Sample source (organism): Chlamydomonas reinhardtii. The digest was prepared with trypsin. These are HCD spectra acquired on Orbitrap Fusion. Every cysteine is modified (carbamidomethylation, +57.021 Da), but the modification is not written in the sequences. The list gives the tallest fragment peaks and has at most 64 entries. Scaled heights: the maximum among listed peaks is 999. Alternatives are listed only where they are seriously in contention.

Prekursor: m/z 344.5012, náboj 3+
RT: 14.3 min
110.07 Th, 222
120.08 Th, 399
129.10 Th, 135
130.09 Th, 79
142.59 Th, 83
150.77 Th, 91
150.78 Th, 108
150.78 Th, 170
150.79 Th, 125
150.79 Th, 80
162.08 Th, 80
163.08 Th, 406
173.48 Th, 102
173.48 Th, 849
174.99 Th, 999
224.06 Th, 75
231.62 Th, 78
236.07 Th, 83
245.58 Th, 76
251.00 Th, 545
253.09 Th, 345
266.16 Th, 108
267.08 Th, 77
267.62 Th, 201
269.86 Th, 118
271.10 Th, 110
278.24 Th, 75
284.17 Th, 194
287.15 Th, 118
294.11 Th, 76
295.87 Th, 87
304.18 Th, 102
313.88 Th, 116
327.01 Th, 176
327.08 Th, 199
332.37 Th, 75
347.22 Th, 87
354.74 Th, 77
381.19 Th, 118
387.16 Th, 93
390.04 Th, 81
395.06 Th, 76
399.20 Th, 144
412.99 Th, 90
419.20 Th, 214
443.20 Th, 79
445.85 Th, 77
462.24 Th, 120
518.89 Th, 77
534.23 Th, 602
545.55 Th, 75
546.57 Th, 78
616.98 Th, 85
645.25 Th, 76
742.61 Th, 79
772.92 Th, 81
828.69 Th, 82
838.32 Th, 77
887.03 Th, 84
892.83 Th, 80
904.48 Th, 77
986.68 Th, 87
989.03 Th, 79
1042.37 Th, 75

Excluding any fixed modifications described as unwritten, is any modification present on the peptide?
The answer is no.

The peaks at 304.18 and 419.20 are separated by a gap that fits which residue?
For a gap of 115.02, the match is aspartate (D), with residue mass 115.03.

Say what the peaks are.
284.17 y2, 142.59 y2^2, 399.20 y3, 304.18 b2, 419.20 b3, 534.23 b4, 267.62 b4^2, 443.20 b7^2, 129.10 y1-H2O, 130.09 y1-NH3, 266.16 y2-H2O, 381.19 y3-H2O, 287.15 b2-NH3, 387.16 int. RDD, 110.07 imm H, 120.08 imm F

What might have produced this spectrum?
FRDDVDHK
Estimated probability: 0.99

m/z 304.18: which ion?
At m/z 304.18: b2, corresponding to the first 2 residues (FR), charge 1+.

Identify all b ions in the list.
b2, b3, b4 and b7.

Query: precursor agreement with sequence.
Theoretical m/z = 344.5017, thus error = -1.4 ppm.

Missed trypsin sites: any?
1; cleavage was missed after R2.